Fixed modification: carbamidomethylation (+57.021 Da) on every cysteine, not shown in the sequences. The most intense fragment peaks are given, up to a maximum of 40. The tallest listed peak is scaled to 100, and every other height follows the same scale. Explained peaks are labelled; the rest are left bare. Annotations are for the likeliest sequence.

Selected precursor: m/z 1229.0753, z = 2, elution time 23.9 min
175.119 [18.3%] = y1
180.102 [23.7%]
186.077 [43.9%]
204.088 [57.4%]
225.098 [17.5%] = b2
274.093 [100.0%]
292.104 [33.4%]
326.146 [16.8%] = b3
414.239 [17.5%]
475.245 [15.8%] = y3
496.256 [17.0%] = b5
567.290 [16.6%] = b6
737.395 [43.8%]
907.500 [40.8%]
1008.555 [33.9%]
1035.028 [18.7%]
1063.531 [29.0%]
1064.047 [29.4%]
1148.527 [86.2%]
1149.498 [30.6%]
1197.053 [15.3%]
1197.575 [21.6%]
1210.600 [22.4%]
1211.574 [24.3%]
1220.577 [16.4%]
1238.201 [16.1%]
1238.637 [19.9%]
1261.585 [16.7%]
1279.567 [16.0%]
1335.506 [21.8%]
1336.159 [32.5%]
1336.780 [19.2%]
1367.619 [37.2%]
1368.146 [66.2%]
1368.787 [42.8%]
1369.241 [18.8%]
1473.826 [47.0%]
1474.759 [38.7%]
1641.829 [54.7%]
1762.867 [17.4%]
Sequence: SHTVAAQGGINAALGNM[+15.9949]EEDNWR
Probability correct: 0.90
Modified residues: oxidation on M17 | Calculated mass: 2456.1139 Da | Share of listed intensity explained: 8% | Bond coverage: 6 of 22 | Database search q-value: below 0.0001 | Protein: Succinate dehydrogenase [ubiquinone] flavoprotein subunit, mitochondrial (SDHA, P31040) | Protein's organism: Homo sapiens | Stretches of unproven order: S1-H2, V4-A5, Q7-D20, N21-W22

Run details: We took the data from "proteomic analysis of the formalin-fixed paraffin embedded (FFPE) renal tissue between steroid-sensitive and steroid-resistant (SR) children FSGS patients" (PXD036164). The sample was obtained from Homo sapiens. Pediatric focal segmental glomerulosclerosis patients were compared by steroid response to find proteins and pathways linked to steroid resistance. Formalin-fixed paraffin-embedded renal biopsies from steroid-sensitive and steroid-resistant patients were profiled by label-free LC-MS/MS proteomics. Experimental condition: material: kidney biopsy, formalin-fixed paraffin-embedded; clinical group: focal segmental glomerulosclerosis (children). Peptides were produced with trypsin as the protease. The spectra come from Q Exactive HF, and fragmentation was by HCD.